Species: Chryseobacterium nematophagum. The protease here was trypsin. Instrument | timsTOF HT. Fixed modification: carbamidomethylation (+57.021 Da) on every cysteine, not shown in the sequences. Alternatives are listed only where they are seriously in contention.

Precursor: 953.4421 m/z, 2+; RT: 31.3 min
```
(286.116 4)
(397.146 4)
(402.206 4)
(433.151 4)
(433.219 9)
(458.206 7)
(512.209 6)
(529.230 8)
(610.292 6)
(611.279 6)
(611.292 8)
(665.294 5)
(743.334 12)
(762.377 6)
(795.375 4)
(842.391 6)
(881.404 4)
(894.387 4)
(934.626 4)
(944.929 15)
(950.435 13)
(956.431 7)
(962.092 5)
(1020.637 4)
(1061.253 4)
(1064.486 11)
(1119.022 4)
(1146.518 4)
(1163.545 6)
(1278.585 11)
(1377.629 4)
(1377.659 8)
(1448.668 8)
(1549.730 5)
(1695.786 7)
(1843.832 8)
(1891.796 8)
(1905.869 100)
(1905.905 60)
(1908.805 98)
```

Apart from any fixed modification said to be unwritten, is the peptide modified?
No, none to report.

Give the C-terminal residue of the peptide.
The residue is arginine (R).

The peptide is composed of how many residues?
Peptide length = 20 residues.

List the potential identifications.
GNNATAVDVNGMTVEGGSGR
Assignment confidence: 0.99

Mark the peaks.
* 286.12 = b(3)
* 433.22 = y(5)
* 458.21 = b(5)
* 512.21 = b(6)-NH3
* 529.23 = b(6)
* 610.29 = b(7)-H2O
* 611.28 = b(7)-NH3
* 743.33 = b(8)
* 762.38 = y(8)
* 842.39 = b(9)
* 944.93 = p-NH3++
* 950.44 = y(10)
* 956.43 = b(10)
* 1064.49 = y(11)
* 1146.52 = y(12)-NH3
* 1163.55 = y(12)
* 1278.59 = y(13)
* 1377.63 = y(14)
* 1448.67 = y(15)
* 1549.73 = y(16)
* 1905.87 = p

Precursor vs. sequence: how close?
The expected m/z is 953.4396, making the error +2.6 ppm.

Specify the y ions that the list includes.
y5, y8, y10, y11, y12, y13, y14, y15 and y16.

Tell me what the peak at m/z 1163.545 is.
m/z 1163.545: y(12), the last 12 residues (VNGMTVEGGSGR), charge 1+.

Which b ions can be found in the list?
b3, b5, b6, b8, b9 and b10.